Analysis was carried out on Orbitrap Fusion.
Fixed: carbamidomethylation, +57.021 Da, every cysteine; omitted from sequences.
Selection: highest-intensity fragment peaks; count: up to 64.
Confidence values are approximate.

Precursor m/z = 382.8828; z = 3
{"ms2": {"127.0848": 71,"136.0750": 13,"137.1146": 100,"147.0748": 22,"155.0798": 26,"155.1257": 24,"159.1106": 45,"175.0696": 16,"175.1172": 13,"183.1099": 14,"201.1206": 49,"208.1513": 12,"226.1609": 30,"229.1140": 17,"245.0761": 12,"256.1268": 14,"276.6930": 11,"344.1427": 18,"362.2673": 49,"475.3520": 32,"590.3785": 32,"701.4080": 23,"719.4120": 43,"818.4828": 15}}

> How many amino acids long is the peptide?
It contains 11 residues.

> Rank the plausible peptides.
- GPSSVEDIK[Label:13C(6)15N(2)]AK[Label:13C(6)15N(2)]: 0.99

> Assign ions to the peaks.
127.0848 → a2
137.1146 → y1-H2O
147.0748 → int SS-CO
155.0798 → b2
155.1257 → y1
175.0696 → int SS
201.1206 → int VE-CO
208.1513 → y2-H2O
226.1609 → y2
229.1140 → int VE
245.0761 → int ED
344.1427 → int VED
362.2673 → y3
475.3520 → y4
590.3785 → y5
701.4080 → y6-H2O
719.4120 → y6
818.4828 → y7

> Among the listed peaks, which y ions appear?
y1, y2, y3, y4, y5, y6 and y7.